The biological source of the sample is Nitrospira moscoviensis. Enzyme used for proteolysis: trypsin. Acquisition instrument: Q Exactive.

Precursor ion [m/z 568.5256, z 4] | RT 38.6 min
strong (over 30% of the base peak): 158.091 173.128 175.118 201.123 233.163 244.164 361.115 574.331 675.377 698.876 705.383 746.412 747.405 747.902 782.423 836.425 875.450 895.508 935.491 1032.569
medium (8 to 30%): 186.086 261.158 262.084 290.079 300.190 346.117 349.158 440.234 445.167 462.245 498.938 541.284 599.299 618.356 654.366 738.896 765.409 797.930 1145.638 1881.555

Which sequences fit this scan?
1. NAC[Carbamidomethyl]EAMTPGGHLHIQITQHR (secure)

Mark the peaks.
a2 = 158.091; y1 = 175.118; b2 = 186.086; b3 = 346.117; int. PGGH = 349.158; int. AC[Carbamidomethyl]E = 361.115; y3 = 440.234; int. PGGHL = 462.245; y4 = 541.284; int. PGGHLH = 599.299; y5 = 654.366; y12^2 = 698.876; y13-NH3^2 = 738.896; y13^2 = 747.405; y13^2 isotope = 747.902; y6 = 782.423; y14^2 = 797.930; y7 = 895.508; y8 = 1032.569; y9 = 1145.638
Likely also present: SIVMSGATTIR/2 at m/z 568.31, with b2 = 201.123; b3 = 300.190; y6 = 618.356; y7 = 705.383; y8 = 836.425; y9 = 935.491